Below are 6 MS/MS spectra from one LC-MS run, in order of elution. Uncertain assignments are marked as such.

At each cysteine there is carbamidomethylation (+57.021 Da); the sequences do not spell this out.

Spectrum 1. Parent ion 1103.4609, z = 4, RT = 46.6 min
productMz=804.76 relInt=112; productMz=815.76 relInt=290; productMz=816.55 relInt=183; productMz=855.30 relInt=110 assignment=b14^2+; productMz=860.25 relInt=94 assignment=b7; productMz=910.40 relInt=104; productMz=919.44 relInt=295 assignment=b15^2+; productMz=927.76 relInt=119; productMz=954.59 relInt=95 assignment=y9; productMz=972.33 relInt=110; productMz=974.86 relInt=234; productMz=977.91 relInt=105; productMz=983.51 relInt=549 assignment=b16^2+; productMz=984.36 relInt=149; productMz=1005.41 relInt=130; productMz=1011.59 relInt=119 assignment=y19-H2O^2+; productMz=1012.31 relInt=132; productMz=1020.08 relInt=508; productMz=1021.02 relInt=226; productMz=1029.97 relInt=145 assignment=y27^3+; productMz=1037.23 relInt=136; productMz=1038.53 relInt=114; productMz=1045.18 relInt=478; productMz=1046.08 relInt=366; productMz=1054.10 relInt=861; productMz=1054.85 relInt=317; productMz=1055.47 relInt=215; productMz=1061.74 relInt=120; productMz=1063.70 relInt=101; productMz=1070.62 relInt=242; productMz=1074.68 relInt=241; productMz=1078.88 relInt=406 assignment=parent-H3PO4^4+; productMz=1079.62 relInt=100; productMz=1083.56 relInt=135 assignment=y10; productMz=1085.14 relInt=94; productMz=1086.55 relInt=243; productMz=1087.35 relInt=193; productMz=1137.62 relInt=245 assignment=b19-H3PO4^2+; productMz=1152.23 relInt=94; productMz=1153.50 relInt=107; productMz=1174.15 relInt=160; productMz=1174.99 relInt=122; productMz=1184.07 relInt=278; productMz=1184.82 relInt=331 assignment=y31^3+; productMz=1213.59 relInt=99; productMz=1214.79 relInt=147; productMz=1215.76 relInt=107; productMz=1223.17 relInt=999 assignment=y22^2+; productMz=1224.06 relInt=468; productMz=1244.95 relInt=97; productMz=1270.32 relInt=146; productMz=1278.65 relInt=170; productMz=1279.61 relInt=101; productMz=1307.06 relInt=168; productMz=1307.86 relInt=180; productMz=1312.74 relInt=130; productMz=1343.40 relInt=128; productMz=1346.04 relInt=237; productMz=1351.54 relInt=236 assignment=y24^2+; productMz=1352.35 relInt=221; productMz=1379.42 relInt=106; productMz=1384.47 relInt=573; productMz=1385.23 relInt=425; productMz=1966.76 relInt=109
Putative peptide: MQVDQEEPHTEEQQQQPQT[Phospho]PAEN[Deamidated]KAESEEM[Oxidation]ETSQAGSK
Confidence in the match: 0.40
Other contenders: MQVDQEEPHTEEQQQQPQT[Phospho]PAENKAESEEM[Oxidation]ETSQAGSK selected as M+1 [0.35]; MQVDQEEPHTEEQQQQPQ[Deamidated]T[Phospho]PAENKAESEEM[Oxidation]ETSQAGSK [0.05]
Deamidation and a 13C precursor both add about 1 Da.

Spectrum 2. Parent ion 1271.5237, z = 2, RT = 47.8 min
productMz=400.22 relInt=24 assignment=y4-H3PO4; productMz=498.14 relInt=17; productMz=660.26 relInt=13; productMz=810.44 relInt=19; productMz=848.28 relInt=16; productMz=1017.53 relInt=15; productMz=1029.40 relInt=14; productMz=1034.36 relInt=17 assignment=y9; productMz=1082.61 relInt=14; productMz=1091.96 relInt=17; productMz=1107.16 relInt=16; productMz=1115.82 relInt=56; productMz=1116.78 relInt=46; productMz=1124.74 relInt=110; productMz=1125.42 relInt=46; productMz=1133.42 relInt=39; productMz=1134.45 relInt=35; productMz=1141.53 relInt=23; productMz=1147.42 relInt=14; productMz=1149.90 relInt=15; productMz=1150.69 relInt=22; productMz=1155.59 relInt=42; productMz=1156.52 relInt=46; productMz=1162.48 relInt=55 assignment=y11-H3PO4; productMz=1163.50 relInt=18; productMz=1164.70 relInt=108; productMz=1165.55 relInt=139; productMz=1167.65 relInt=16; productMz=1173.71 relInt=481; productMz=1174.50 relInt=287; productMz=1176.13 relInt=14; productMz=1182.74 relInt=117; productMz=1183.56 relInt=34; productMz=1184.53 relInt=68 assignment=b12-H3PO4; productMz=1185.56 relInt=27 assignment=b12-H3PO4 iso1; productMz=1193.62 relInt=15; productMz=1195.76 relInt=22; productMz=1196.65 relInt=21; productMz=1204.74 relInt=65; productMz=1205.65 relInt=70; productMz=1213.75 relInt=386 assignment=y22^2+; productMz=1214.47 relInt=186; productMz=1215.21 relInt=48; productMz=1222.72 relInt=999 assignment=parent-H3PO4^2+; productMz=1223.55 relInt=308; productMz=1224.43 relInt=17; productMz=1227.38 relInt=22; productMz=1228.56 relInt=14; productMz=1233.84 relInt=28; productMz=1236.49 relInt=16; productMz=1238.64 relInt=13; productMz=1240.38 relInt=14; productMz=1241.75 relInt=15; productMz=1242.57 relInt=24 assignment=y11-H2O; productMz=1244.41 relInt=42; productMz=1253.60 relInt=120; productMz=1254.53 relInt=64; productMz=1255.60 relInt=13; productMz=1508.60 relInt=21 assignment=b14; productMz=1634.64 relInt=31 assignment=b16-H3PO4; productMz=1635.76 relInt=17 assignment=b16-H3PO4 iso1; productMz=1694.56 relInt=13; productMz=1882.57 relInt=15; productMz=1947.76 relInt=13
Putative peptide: DKTESVTSGPLS[Phospho]PEGS[Phospho]PSKS[Phospho]PSK
Confidence in the match: 0.60
Other contenders: DKTESVTSGPLS[Phospho]PEGS[Phospho]PSKSPS[Phospho]K [0.20]
Positional isomers that this scan does not fully resolve.

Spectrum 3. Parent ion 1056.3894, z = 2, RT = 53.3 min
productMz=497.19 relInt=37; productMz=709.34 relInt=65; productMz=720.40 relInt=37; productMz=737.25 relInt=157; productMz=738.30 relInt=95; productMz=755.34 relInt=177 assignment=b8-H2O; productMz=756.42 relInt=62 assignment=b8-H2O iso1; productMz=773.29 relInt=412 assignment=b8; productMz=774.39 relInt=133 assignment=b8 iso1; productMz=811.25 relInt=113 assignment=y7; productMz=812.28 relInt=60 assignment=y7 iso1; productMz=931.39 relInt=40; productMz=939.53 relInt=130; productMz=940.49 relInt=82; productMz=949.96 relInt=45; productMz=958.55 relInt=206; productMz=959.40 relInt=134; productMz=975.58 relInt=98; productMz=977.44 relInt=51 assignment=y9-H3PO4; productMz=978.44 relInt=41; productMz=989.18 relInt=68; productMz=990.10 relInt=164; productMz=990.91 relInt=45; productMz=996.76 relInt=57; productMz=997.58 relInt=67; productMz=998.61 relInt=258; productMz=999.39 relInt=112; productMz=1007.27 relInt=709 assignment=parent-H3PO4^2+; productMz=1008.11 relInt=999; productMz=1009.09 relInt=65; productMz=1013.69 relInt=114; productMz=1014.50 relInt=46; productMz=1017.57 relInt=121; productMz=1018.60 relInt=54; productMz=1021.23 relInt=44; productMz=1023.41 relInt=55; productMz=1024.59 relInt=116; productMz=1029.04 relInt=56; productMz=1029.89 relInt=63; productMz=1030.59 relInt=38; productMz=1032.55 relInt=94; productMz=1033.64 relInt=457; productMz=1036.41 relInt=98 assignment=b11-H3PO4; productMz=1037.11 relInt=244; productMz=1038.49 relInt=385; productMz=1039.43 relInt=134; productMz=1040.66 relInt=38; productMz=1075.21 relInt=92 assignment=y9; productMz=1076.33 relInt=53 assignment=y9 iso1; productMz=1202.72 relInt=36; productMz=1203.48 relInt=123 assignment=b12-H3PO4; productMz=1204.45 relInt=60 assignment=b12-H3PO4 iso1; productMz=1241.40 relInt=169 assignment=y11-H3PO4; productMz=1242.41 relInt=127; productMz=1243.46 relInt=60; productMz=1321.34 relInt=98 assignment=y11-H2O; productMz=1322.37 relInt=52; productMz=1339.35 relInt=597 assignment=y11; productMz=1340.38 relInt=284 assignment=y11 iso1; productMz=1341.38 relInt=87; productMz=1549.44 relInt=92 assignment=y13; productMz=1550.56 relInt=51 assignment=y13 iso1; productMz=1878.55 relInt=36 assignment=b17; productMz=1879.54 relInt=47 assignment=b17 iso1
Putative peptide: M[Oxidation]GPSSSPIPS[Phospho]PS[Phospho]PS[Phospho]PTDSK
Confidence in the match: 0.55
Other contenders: M[Oxidation]GPSSSPIPS[Phospho]PS[Phospho]PSPTDS[Phospho]K [0.20]; M[Oxidation]GPSSSPIPS[Phospho]PSPS[Phospho]PTDS[Phospho]K [0.05]; M[Oxidation]GPSSSPIPS[Phospho]PS[Phospho]PSPT[Phospho]DSK [0.05]
Positional isomers that this scan does not fully resolve.
Protein's organism: Mus musculus

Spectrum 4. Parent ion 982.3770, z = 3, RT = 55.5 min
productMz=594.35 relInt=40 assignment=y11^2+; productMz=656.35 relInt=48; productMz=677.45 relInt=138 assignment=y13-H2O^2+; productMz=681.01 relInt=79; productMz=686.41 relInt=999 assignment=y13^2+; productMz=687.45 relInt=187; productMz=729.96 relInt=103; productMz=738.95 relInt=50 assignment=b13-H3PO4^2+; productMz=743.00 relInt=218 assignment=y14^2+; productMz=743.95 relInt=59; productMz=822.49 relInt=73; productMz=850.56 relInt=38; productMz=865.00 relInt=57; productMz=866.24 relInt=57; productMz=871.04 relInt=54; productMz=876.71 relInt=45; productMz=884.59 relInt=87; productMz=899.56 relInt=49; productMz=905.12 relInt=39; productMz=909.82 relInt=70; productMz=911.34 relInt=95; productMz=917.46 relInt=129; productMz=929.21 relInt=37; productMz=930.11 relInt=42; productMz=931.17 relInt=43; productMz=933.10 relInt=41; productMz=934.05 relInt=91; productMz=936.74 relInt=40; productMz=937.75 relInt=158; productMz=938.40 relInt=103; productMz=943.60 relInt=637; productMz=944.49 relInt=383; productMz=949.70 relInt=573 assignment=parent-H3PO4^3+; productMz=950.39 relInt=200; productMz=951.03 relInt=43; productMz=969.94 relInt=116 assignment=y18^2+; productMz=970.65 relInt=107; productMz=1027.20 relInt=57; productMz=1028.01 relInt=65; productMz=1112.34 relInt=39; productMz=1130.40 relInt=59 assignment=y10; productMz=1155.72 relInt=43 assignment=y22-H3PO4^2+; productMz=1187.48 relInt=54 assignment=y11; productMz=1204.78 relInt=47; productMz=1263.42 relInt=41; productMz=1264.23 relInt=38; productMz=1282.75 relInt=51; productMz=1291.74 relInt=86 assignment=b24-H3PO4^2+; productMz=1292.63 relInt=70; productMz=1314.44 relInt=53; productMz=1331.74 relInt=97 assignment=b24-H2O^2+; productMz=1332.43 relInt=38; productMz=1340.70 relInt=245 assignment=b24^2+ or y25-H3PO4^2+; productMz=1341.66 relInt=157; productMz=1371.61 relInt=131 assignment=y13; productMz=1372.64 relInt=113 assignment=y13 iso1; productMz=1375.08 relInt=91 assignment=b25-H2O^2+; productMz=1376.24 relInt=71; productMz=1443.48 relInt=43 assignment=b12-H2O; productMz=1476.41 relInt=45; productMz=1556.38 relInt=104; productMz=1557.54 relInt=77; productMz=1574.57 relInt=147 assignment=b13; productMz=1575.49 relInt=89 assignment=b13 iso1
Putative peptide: S[Phospho]RTLS[Phospho]QSSES[Phospho]GTLPSGPPGHTM[Oxidation]EVSC
Confidence in the match: 0.10
Other contenders: SRT[Phospho]LS[Phospho]QSSES[Phospho]GTLPSGPPGHTM[Oxidation]EVSC [0.05]; SRTLSQS[Phospho]S[Phospho]ES[Phospho]GTLPSGPPGHTM[Oxidation]EVSC [0.05]; S[Phospho]RTLS[Phospho]QSS[Phospho]ESGTLPSGPPGHTM[Oxidation]EVSC [0.05]
Positional isomers that this scan does not fully resolve.

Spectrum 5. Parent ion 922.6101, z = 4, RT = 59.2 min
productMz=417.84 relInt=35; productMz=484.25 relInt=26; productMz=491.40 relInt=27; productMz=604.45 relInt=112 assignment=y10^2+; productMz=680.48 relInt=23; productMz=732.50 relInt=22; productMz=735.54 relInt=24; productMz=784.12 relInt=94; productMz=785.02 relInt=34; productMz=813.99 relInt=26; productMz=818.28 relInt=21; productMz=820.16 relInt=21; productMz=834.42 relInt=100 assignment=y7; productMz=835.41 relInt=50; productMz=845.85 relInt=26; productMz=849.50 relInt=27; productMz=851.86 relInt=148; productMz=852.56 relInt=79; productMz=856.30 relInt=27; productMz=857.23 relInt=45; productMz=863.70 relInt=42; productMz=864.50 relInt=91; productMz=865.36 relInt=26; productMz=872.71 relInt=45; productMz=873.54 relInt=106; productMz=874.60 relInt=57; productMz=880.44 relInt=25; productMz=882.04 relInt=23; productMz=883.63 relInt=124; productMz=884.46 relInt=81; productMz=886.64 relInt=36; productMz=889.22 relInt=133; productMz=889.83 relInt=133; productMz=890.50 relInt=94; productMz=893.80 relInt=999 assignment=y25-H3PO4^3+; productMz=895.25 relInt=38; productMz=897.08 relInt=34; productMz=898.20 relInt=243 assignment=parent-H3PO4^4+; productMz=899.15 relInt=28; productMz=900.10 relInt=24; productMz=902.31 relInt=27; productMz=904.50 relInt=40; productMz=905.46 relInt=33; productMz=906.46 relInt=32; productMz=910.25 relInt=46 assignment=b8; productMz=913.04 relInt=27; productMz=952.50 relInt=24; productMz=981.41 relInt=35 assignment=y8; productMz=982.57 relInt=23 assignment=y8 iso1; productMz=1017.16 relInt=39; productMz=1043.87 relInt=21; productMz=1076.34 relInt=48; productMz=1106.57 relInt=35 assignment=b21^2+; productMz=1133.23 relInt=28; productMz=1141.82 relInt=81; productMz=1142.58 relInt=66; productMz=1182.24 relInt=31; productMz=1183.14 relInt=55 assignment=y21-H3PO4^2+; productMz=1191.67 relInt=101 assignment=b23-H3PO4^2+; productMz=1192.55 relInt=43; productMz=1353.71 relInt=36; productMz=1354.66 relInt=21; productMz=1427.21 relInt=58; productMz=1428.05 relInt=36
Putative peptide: GPSS[Phospho]QEDESGGLEDSPDRGACST[Phospho]PEM[Oxidation]PQFESVK selected as M+1
Confidence in the match: 0.10
Other contenders: GPS[Phospho]SQEDESGGLEDSPDRGACST[Phospho]PEM[Oxidation]PQFESVK selected as M+1 [0.10]; GPSS[Phospho]QEDESGGLEDS[Phospho]PDRGACSTPEM[Oxidation]PQFESVK selected as M+1 [0.10]; GPS[Phospho]SQEDESGGLEDS[Phospho]PDRGACSTPEM[Oxidation]PQFESVK selected as M+1 [0.10]
Positional isomers that this scan does not fully resolve.

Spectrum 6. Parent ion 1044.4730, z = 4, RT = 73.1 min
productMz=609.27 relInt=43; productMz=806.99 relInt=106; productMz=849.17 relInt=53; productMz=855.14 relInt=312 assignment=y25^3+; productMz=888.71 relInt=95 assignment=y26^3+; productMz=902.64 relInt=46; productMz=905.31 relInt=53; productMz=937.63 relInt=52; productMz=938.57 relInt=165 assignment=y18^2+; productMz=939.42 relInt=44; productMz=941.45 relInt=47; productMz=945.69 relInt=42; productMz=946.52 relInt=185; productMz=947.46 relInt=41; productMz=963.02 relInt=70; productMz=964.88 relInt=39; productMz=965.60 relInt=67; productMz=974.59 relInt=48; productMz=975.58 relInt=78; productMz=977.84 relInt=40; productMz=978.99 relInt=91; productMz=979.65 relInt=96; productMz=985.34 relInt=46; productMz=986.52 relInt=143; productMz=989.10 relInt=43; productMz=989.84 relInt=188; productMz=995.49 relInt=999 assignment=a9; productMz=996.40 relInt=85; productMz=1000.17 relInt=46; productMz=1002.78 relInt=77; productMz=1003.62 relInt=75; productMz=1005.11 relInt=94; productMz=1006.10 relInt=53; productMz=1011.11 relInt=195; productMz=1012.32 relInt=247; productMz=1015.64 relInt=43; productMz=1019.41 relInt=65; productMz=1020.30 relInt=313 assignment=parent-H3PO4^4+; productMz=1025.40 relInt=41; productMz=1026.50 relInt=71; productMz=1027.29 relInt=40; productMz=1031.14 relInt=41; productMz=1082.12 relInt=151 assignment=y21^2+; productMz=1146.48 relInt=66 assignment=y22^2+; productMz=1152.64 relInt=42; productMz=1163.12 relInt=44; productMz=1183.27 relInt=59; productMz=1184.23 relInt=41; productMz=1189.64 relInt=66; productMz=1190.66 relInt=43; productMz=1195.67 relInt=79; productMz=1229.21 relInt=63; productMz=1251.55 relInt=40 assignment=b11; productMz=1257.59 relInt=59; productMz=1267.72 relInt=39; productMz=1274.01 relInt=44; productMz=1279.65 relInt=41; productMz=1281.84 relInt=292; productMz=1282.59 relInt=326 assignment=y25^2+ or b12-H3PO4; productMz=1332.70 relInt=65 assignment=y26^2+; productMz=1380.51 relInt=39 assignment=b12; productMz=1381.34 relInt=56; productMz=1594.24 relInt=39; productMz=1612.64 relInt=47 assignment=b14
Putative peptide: IELPNSTS[Phospho]TEVEMTPSSEASEPVQN[Deamidated]GNLSHNIEAADAPK
Confidence in the match: 0.55
Other contenders: IELPNSTS[Phospho]TEVEMTPSSEASEPVQNGN[Deamidated]LSHNIEAADAPK [0.10]; IELPNSTS[Phospho]TEVEMTPSSEASEPVQNGNLSHN[Deamidated]IEAADAPK [0.05]

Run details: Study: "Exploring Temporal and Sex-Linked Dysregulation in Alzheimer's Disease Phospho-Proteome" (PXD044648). The sample under study is from Mus musculus. Global hippocampal phosphoproteome profiling of the 5XFAD familial Alzheimer's disease mouse model versus wild-type mice across three ages (three, six and nine months) with equal numbers of males and females. These runs belong to the nine-month time point. Conditions of this sample: material: hippocampus; time: 9 months of age; extract: TiO2-enriched phosphopeptides. Digestion protease: trypsin. Instrument: LTQ Orbitrap Elite (fragmentation by CID). Fragment masses are of low resolution, good to about 0.5 m/z.